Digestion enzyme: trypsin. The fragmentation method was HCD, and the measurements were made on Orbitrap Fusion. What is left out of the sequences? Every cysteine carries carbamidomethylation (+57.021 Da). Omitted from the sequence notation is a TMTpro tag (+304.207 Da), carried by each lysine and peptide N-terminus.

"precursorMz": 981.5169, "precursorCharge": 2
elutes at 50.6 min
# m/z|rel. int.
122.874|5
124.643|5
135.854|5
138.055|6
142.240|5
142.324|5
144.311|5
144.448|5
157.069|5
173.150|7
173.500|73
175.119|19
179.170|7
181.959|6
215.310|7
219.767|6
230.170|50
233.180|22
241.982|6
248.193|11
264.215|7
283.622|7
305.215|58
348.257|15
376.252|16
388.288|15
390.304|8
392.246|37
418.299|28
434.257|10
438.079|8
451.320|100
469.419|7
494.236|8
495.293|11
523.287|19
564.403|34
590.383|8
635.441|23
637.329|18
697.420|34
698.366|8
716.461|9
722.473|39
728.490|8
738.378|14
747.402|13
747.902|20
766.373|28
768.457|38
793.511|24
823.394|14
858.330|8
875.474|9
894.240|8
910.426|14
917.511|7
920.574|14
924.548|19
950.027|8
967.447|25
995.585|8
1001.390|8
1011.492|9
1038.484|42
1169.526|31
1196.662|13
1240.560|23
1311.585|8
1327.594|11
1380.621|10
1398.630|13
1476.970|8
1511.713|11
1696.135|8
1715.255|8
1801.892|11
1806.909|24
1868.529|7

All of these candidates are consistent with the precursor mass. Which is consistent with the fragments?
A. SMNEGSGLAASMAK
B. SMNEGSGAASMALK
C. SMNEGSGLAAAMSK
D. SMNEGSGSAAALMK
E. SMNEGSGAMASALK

Pick E, SMNEGSGAMASALK. Ion types: b and y; matched: 11 for A, 17 for B, 11 for C, 11 for D and 21 for E.

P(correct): 99%
Fragment ions: y1 = 451.320, y2 = 564.403, y3 = 635.441, y4 = 722.473, y5 = 793.511, y6 = 924.548, y7 = 995.585, y10 = 1196.662, b1 = 392.246, b2 = 523.287, b3 = 637.329, b4 = 766.373, b5 = 823.394, b6 = 910.426, b7 = 967.447, b8 = 1038.484, b9 = 1169.526, b10 = 1240.560, b11 = 1327.594, b12 = 1398.630, b13 = 1511.713, b12-18 = 1380.621, a2 = 495.293, a4 = 738.378, cleaved tag = 305.215